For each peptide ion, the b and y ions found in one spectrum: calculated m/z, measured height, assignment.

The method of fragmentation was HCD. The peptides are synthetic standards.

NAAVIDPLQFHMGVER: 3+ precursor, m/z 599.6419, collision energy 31
<peaks>
175.119 (22%) "y1"
186.087 (59%) "b2"
257.124 (61%) "b3"
304.162 (5%) "y2"
356.193 (13%) "b4"
364.679 (2%) "y6++"
403.230 (1%) "y3"
460.251 (14%) "y4"
469.277 (3%) "b5"
502.243 (9%) "y8++"
558.785 (6%) "y9++"
584.304 (1%) "b6"
607.311 (100%) "y10++"
664.824 (20%) "y11++"
669.337 (1%) "b12++"
681.357 (1%) "b7"
721.366 (18%) "y12++"
728.351 (28%) "y6"
770.901 (8%) "y13++"
806.419 (8%) "y14++"
841.938 (1%) "y15++"
875.419 (30%) "y7"
1003.478 (19%) "y8"
1069.568 (1%) "b10"
1116.562 (4%) "y9"
1213.615 (20%) "y10"
1328.642 (10%) "y11"
</peaks>

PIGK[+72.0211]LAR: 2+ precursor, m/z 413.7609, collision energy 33
<peaks>
175.119 (14%) "y1"
211.144 (6%) "b2"
246.156 (4%) "y2"
268.166 (1%) "b3"
359.240 (5%) "y3"
365.235 (1%) "y6++"
468.282 (1%) "b4"
559.356 (5%) "y4"
616.378 (100%) "y5"
729.462 (47%) "y6"
</peaks>

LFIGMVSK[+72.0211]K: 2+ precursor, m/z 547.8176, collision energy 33
<peaks>
147.113 (8%) "y1"
261.160 (63%) "b2"
332.689 (1%) "y5++"
347.229 (24%) "y2"
361.199 (2%) "y6++"
431.265 (2%) "b4"
434.261 (40%) "y3"
533.329 (19%) "y4"
664.370 (15%) "y5"
721.391 (100%) "y6"
834.475 (75%) "y7"
981.544 (13%) "y8"
</peaks>

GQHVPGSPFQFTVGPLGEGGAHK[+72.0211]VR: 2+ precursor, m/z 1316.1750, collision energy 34
<peaks>
175.119 (15%) "y1"
323.146 (100%) "b3"
422.215 (31%) "b4"
796.442 (13%) "y7"
1249.665 (13%) "y12"
1348.733 (8%) "y13"
</peaks>

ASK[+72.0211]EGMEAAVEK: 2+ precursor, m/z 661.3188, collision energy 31
<peaks>
147.113 (33%) "y1"
159.076 (16%) "b2"
276.155 (39%) "y2"
359.193 (17%) "b3"
375.224 (39%) "y3"
403.173 (3%) "b7++"
438.692 (1%) "b8++"
446.261 (15%) "y4"
474.211 (2%) "b9++"
488.235 (13%) "b4"
517.298 (21%) "y5"
545.257 (1%) "b5"
582.284 (21%) "y10++"
625.800 (3%) "y11++"
646.341 (22%) "y6"
676.297 (2%) "b6"
777.381 (11%) "y7"
805.340 (2%) "b7"
834.403 (100%) "y8"
963.445 (79%) "y9"
1046.482 (1%) "b10"
1163.561 (10%) "y10"
1250.593 (3%) "y11"
</peaks>

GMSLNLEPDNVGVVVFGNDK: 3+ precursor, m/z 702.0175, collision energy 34
<peaks>
147.113 (16%) "y1"
189.069 (11%) "b2"
262.140 (11%) "y2"
276.101 (12%) "b3"
376.183 (9%) "y3"
433.204 (55%) "y4"
503.228 (4%) "b5"
580.273 (100%) "y5"
616.312 (7%) "b6"
679.341 (70%) "y6"
680.349 (25%) "y13++"
745.355 (6%) "b7"
778.409 (62%) "y7"
842.408 (21%) "b8"
877.478 (15%) "y8"
934.499 (75%) "y9"
1071.478 (10%) "b10"
1147.611 (5%) "y11"
1227.567 (10%) "b12"
1359.690 (6%) "y13"
</peaks>

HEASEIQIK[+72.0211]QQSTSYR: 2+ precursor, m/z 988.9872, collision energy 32
<peaks>
175.119 (100%) "y1"
267.109 (74%) "b2"
338.146 (41%) "b3"
425.178 (4%) "b4"
425.214 (32%) "y3"
526.262 (41%) "y4"
554.221 (32%) "b5"
613.294 (28%) "y5"
667.305 (24%) "b6"
741.353 (30%) "y6"
795.363 (21%) "b7"
869.411 (13%) "y7"
908.447 (15%) "b8"
1069.527 (50%) "y8"
1236.622 (3%) "b10"
1310.670 (27%) "y10"
1364.680 (4%) "b11"
1839.908 (2%) "y15"
</peaks>